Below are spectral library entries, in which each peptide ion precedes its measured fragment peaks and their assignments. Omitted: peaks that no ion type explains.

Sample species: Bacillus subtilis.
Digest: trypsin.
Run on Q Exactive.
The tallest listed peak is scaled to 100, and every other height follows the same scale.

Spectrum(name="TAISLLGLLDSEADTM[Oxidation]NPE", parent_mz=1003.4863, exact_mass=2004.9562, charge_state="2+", peakList={173.092: (6, "b2"), 201.121: (2, "IS internal"), 245.113: (100, "y2"), 249.088: (2, "TM[Oxidation] internal"), 262.087: (6, "M[Oxidation]N internal"), 286.176: (2, "b3"), 355.198: (13, "b4-H2O"), 359.155: (13, "y3"), 363.132: (3, "TM[Oxidation]N internal"), 373.207: (10, "b4"), 468.285: (11, "b5-H2O"), 486.289: (12, "b5"), 581.366: (5, "b6-H2O"), 599.378: (2, "b6"), 638.391: (11, "b7-H2O"), 656.389: (8, "b7"), 751.463: (7, "b8-H2O"), 769.484: (7, "b8"), 882.558: (2, "b9")})
Match probability: 99%

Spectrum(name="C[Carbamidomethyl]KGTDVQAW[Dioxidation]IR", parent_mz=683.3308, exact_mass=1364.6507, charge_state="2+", peakList={133.043: (16, "a1"), 175.118: (18, "y1"), 271.121: (24, "b2-H2O"), 272.104: (24, "b2-NH3"), 288.204: (18, "y2"), 289.134: (27, "b2"), 346.155: (9, "b3"), 506.274: (6, "y3"), 577.307: (12, "y4"), 603.310: (18, "y10++"), 674.325: (22, "parent-H2O++"), 705.358: (21, "y5"), 804.427: (23, "y6"), 919.468: (19, "y7"), 1020.518: (16, "y8"), 1059.503: (8, "y9-H2O"), 1077.534: (100, "y9")})
Match probability: 90%